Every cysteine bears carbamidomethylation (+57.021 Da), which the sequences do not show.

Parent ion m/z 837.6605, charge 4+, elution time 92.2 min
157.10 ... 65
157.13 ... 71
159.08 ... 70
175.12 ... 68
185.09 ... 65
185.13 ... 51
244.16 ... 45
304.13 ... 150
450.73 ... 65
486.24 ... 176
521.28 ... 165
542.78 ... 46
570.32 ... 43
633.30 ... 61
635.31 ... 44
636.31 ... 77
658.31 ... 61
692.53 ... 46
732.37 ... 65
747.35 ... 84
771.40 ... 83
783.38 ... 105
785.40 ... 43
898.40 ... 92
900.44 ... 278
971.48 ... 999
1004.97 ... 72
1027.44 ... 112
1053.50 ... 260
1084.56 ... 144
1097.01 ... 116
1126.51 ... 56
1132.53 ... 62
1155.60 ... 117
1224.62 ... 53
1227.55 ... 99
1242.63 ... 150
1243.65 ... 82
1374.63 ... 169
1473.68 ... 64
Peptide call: DAVRSELEAIASPPAETHVFTVEDFDAFQR
Probability correct: 99%
Also possible: none in contention
Modified residues: none
Formula: C148H223N39O50
Theoretical neutral mass: 3346.6106 Da
Share of listed intensity explained: 86%
Cleavages seen: 17 of 29
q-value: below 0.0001
Protein: Collagen alpha-1(XII) chain (COL12A1, F1N401)
Location: 578-607
Organism: Bos taurus
Precursor neutral mass: 3346.613 Da
Assignments: internal SP-CO = 157.10; internal AI-CO = 157.13; a2 = 159.08; y1 = 175.12; internal SP = 185.09; internal AI = 185.13; b8++ = 450.73; b9++ = 486.24; y4 = 521.28; b10++ = 542.78; internal PPAETH = 633.30; internal PAETHV = 635.31; y5 = 636.31; b6 = 658.31; b7 = 771.40; y6 = 783.38; y7 = 898.40; b8 = 900.44; b9 = 971.48; y17++ = 1004.97; y8 = 1027.44; y18++ = 1053.50; b10 = 1084.56; y19++ = 1097.01; y9 = 1126.51; y20++ = 1132.53; b11 = 1155.60; y10 = 1227.55; b12 = 1242.63; y11 = 1374.63

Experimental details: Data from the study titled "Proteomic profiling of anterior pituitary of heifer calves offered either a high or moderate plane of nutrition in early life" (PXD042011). The origin of the sample is Bos taurus. Sample conditions: material: anterior pituitary; time: 21 weeks of age. The protein sample was treated with trypsin for digestion. Spectra were acquired by HCD fragmentation; the instrument was Q Exactive HF.